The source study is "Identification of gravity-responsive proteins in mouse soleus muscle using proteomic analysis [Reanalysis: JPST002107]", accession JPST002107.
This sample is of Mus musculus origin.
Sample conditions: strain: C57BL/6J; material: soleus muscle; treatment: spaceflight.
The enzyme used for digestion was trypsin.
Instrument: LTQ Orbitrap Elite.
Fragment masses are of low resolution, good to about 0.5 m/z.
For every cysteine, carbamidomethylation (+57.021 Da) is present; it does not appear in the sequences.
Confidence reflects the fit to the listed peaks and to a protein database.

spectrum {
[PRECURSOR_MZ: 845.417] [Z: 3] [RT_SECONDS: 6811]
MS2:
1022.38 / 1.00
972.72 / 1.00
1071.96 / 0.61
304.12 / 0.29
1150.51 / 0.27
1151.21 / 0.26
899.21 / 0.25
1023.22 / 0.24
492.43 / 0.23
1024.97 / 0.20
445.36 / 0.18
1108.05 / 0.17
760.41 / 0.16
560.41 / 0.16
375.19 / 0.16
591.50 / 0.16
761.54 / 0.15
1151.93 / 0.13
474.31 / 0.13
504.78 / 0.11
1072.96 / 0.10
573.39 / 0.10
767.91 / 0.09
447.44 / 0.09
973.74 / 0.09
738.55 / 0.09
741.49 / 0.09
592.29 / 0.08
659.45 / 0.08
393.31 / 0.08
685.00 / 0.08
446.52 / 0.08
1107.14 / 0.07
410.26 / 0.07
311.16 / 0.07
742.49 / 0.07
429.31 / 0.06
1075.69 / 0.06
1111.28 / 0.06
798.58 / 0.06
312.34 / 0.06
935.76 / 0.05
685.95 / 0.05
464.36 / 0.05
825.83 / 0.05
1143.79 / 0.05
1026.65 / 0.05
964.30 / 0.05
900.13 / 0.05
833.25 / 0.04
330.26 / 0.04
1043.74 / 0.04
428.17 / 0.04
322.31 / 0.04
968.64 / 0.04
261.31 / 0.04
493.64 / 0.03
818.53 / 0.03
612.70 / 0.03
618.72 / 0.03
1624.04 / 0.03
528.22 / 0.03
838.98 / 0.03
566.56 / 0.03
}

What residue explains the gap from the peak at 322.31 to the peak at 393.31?
Taking the difference yields 71.00, in agreement with alanine (A), residue mass 71.04.

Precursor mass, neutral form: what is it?
2533.229 Da, where the mass equals 3 times (m/z − 1.00728).

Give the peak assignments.
y16^2+ at 1022.38; y15^2+ at 972.72; y17^2+ at 1071.96; b3-H2O at 304.12; y19^2+ at 1150.51; y14^2+ at 899.21; b5 at 492.43; b4-H2O at 375.19; b6 at 591.50; b5-H2O at 474.31; y7^2+ at 504.78; b6-H2O at 573.39; b7 or y18^3+ at 738.55; y11^2+ at 741.49; b4 at 393.31; y10^2+ at 685.00; y18^2+ at 1107.14; b3 at 322.31

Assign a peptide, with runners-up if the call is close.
{"AYSAVVFDSLINFVCHTCFKR": 0.99}

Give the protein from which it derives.
Histone-lysine N-methyltransferase Smyd1 (Smyd1, P97443), residues 38 to 58.

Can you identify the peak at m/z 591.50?
For m/z 591.50, the assignment is b6: the first 6 residues (AYSAVV), charge 1+.

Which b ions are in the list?
b3, b4, b5 and b6.

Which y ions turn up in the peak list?
y7, y10, y11, y14, y15, y16, y17, y18 and y19.